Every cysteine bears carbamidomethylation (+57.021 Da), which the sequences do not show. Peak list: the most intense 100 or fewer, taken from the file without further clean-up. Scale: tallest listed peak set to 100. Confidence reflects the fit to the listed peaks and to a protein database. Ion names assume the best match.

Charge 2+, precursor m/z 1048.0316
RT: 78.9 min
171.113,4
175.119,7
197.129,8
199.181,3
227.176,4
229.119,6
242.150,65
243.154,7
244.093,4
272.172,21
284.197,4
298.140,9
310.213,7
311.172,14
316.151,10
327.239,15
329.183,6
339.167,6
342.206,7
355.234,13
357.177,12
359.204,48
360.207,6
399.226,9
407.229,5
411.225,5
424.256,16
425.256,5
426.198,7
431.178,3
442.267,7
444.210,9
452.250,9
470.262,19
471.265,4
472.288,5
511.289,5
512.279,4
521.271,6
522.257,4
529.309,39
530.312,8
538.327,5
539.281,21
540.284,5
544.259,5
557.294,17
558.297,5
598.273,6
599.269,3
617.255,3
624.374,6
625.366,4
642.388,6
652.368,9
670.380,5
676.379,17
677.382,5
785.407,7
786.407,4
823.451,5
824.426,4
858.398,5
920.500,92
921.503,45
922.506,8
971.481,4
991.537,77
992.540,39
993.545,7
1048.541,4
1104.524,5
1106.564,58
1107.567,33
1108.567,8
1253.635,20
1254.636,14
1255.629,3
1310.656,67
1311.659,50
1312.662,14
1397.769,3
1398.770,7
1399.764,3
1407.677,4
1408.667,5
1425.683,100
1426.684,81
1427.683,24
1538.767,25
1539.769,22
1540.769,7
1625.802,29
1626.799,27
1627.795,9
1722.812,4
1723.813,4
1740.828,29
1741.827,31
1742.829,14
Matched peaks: y1 175.119; y2 272.172; y3 359.204; y4 472.288; y5 529.309; y6 676.379; y7 823.451; y8 920.500; y9 991.537; y10 1106.564; y11 1253.635; y12 1310.656; y13 1425.683; y14 1538.767; y15 1625.802; y16 1740.828; b3 242.150; b4 355.234; b5 470.262; b6 557.294; b7 670.380; b8 785.407; b11 1104.524; y5-NH3 512.279; y13-H2O 1407.677; y13-NH3 1408.667; y16-H2O 1722.812; y16-NH3 1723.813; b5-H2O 452.250; b6-H2O 539.281; b7-H2O 652.368; b10-H2O 971.481; a4 327.239; a5 442.267; a7 642.388; int(GL) 171.113; int(LL-CO) 199.181; int(LL) 227.176; int(LD) 229.119; int(GLL) 284.197; int(LDS-H2O) 298.140; int(LDS) 316.151; int(LLD) 342.206; int(GLLD) 399.226; int(DSID) 431.178; b3 13C 243.154; y3 13C 360.207; b5 13C 471.265; y5 13C 530.312; b6-H2O 13C 540.284; b6 13C 558.297; y6 13C 677.382; b8 13C 786.407; y8 13C 921.503; y8 13C2 922.506; y9 13C 992.540; y9 13C2 993.545; y10 13C 1107.567; y10 13C2 1108.567; y11 13C 1254.636; y11 13C2 1255.629; y12 13C 1311.659; y12 13C2 1312.662; y13 13C 1426.684; y13 13C2 1427.683; y14 13C 1539.769; y14 13C2 1540.769; y15 13C 1626.799; y15 13C2 1627.795; y16 13C 1741.827; y16 13C2 1742.829
Peptide call: AGLLDSIDGFDAPFFGISPR
Chance of being right: 99%
Matched intensity: 89% | Bond coverage: 17 of 19 | From protein: Polyketide synthase (GPY51_15770, A0A6L9JRD0) | Protein positions: 100-119 | Organism: Photorhabdus laumondii

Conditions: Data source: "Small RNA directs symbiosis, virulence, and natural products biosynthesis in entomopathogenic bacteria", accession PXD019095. The sample was obtained from Photorhabdus laumondii. Protein digestion was performed with trypsin. The peptides were measured on Q Exactive.